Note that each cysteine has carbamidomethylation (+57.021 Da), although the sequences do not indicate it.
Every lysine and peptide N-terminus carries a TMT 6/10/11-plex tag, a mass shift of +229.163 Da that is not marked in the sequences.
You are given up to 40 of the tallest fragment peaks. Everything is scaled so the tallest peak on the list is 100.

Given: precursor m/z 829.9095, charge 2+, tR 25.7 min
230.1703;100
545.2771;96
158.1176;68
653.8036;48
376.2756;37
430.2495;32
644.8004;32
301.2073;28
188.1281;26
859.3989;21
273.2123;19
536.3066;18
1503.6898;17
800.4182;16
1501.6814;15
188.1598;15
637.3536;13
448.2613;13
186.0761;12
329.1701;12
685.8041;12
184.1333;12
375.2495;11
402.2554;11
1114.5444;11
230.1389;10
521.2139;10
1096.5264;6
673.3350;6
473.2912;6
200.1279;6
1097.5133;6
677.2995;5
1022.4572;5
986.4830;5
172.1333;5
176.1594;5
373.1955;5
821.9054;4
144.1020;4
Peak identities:
376.2756 → y1
536.3066 → y2
637.3536 → y3
800.4182 → y4
986.4830 → y6
1114.5444 → y7
301.2073 → b1
430.2495 → b2
545.2771 → b3
673.3350 → b4
859.3989 → b6
1022.4572 → b7
1096.5264 → y7-H2O
1097.5133 → y7-NH3
273.2123 → a1
402.2554 → a2
230.1703 → cleaved tag
Assignment: AEDQGQ[+0.9840]YTCK, confident
PTMs: deamidation on Q6 | Molecular formula: C64[13C]8H113N15[15N]2O25S | Monoisotopic mass: 1657.8023 Da | Precursor error: +1.3 ppm | Bonds covered: 8 of 9 | Organism: Mus musculus | Order not fixed by the main ion series: G5-Q6

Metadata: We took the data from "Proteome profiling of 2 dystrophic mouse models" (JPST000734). Derived from Mus musculus. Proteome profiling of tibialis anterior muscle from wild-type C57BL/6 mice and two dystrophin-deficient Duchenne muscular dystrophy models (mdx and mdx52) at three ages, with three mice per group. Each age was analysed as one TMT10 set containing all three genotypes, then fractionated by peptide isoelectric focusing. Sample conditions: strain: C57BL/6 background; material: tibialis anterior muscle; health: mixed: healthy and Duchenne muscular dystrophy models; time: 16 weeks of age; multiplexed genotypes: wild type, mdx, mdx52 (3 mice each); fraction: IEF fraction 22. Enzymatic digestion was performed using trypsin. Acquisition: HCD on Q Exactive.